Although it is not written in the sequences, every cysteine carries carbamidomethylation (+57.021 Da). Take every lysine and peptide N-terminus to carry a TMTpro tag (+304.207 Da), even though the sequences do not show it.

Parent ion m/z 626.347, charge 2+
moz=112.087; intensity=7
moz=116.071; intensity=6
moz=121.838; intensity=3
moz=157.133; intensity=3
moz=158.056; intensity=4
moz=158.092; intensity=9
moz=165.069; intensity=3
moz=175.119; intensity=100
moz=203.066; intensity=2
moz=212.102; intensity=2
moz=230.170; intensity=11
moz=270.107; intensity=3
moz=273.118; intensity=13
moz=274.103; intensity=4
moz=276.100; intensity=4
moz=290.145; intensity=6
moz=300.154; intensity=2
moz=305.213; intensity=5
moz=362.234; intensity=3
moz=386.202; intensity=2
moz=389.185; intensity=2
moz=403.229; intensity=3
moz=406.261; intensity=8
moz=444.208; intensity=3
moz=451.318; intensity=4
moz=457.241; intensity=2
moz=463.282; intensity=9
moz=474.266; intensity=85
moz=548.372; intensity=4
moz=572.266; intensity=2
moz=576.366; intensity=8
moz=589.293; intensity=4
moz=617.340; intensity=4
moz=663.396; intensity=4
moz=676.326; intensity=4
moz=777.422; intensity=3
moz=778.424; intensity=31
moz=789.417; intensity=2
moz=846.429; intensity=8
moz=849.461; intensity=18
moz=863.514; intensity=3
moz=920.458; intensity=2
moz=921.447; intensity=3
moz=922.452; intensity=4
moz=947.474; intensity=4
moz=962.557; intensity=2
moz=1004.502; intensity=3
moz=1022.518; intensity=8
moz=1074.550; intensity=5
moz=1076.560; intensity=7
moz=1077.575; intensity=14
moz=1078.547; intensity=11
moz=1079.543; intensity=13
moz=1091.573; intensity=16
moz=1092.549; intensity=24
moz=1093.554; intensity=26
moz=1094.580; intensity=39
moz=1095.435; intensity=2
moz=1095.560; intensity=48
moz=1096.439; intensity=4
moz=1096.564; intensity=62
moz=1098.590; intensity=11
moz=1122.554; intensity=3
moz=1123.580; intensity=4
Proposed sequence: TGLSDAIDR (confident)
Elemental formula: C46[13C]7H91N13[15N]2O19
Cleavages seen: 8 of 8
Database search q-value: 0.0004
Observed mass: 1250.679 Da
Interpreted peaks:
mz,ion
175.119,y1+
290.145,y2+
403.229,y3+
474.266,y4+
589.293,y5+
676.326,y6+
846.429,y8+
406.261,b1+
463.282,b2+
576.366,b3+
663.396,b4+
778.424,b5+
849.461,b6+
1077.575,b8+
158.092,y1-NH3+
273.118,y2-NH3+
386.202,y3-NH3+
457.241,y4-NH3+
572.266,y5-NH3+
548.372,a3+
617.340,precursor-H2O++
203.066,int. SD
274.103,int. SDA
300.154,int. DAI
112.087,imm. R-NH3
305.213,tag ion

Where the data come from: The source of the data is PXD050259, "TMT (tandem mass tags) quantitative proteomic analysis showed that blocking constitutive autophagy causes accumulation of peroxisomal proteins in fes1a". Organism of origin: Arabidopsis thaliana. The study asks how autophagy contributes to acquired thermotolerance in Arabidopsis lacking the HSP70 co-chaperone FES1a. atg7 and atg7 fes1a seedlings were heat-acclimated, exposed to lethal heat stress and allowed to recover for 24 h, with unstressed seedlings as controls, in three biological replicates. Proteomes were compared by TMT quantitative proteomics. Sample conditions: material: seedlings; medium: MS solid medium. The proteins had been digested by trypsin. MS instrument: Q Exactive HF | fragmentation: HCD.